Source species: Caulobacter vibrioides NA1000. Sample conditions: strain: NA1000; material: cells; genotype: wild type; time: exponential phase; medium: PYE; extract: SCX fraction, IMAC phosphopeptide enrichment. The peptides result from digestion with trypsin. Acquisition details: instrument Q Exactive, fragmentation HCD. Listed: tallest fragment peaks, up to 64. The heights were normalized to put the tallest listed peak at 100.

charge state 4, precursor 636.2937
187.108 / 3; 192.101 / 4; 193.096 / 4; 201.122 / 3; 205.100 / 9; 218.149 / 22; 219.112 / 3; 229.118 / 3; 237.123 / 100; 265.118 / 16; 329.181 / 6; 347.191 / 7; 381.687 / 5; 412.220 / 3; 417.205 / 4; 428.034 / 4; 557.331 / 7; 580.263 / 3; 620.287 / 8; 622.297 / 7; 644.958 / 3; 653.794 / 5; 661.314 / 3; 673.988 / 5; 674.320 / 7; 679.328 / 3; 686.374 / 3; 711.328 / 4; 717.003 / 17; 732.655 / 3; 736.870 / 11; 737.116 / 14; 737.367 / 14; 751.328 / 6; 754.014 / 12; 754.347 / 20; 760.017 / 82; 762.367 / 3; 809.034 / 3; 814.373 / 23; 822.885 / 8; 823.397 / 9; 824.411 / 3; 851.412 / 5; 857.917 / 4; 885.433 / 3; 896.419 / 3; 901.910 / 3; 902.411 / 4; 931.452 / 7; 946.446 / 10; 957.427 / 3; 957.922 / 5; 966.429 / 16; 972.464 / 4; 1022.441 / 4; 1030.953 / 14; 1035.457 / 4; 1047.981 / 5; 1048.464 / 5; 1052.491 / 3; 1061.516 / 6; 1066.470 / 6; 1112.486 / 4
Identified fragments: 237.123 -> a2; 760.017 -> y19+++; 814.373 -> y20+++; 218.149 -> y2; 754.347 -> b12++; 717.003 -> y18+++; 265.118 -> b2; 822.885 -> b13++; 620.287 -> y6; 347.191 -> y3; 674.320 -> y17+++ isotope; 329.181 -> y3-H2O; 673.988 -> y17+++; 653.794 -> y11++; 1035.457 -> y9; 201.122 -> y2-NH3; 896.419 -> b14++; 229.118 -> internal-EV; 732.655 -> b18+++
Match: TYEEVERTLDRDHFMSADEAK, 99%
PTMs: none
Elemental formula: C107H164N30O40S
Monoisotopic mass: 2541.1442 Da
Error: +0.6 ppm
Bonds covered: 11 of 20
Organism: Caulobacter vibrioides
Observed mass: 2541.146 Da
Order taken from the database: V5-D10, R11-D12, S16-D18, A20-K21